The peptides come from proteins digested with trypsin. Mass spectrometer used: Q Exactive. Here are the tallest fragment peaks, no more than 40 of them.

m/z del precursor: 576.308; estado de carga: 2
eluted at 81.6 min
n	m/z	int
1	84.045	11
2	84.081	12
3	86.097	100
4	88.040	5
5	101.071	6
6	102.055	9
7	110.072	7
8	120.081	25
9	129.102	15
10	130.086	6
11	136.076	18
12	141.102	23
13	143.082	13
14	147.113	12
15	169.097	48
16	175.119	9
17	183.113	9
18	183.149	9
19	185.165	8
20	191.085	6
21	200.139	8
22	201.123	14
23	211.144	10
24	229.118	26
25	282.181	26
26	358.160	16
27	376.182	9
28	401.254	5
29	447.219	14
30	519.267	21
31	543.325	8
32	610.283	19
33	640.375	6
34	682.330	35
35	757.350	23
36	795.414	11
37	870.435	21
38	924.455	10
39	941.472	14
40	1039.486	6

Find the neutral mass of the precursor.
1150.601 Da, obtained as 2 × (m/z − 1.00728).

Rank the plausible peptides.
  IPALFYANDK: 99%

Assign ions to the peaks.
- imm. K-NH3, 84.08
- imm. L/I, 86.10
- imm. D, 88.04
- imm. F, 120.08
- y1-H2O+, 129.10
- y1-NH3+, 130.09
- imm. Y, 136.08
- internal PA-CO, 141.10
- y1+, 147.11
- internal PA, 169.10
- a2+, 183.15
- b2+, 211.14
- b3+, 282.18
- y3+, 376.18
- y4+, 447.22
- y5+, 610.28
- y6+, 757.35
- y7+, 870.44
- y8+, 941.47

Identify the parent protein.
exo-alpha-sialidase (LOC127355164, A0A8C4EHT5), residues 28 to 37.

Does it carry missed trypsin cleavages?
No missed cleavages.